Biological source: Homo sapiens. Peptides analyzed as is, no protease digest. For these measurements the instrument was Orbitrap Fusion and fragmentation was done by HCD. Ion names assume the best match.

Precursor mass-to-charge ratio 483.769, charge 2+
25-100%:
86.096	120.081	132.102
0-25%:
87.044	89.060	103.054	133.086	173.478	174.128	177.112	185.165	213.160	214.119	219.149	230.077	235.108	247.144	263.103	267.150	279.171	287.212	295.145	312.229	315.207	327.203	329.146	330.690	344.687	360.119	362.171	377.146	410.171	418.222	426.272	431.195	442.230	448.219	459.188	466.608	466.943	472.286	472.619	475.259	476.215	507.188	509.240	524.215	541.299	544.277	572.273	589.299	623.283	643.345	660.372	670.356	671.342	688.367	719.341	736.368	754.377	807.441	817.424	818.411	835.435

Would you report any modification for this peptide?
No, nothing to report.

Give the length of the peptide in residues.
Residue count: 8.

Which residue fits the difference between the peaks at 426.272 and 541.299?
It works out to 115.027, which fits aspartate (D) (residue mass 115.027).

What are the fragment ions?
y1	132.102
y2	279.171
y6	754.377
b2	213.160
b3	312.229
b4	426.272
b5	541.299
b6	688.367
b7	835.435
y6-18	736.368
b6-18	670.356
b6-17	671.342
b7-18	817.424
b7-17	818.411
a2	185.165
a6	660.372
a7	807.441
p-17^2	475.259
VN internal	214.119
ND internal	230.077
DF-28 internal	235.108
DF internal	263.103
FF-28 internal	267.150
FF internal	295.145
LVN internal	327.203
VND internal	329.146
NDF internal	377.146
DFF internal	410.171
LVND internal	442.230
VNDF internal	476.215
NDFF internal	524.215
Imm-L/I	86.096
Imm-F	120.081

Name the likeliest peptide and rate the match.
1) VLVNDFFL (prob. 99%)

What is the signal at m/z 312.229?
m/z 312.229 is b3: the first 3 residues (VLV), charge 1+.

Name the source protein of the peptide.
Eukaryotic translation initiation factor 3 subunit E (EIF3E, P60228), residues 318 to 325.

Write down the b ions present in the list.
b2, b3, b4, b5, b6 and b7.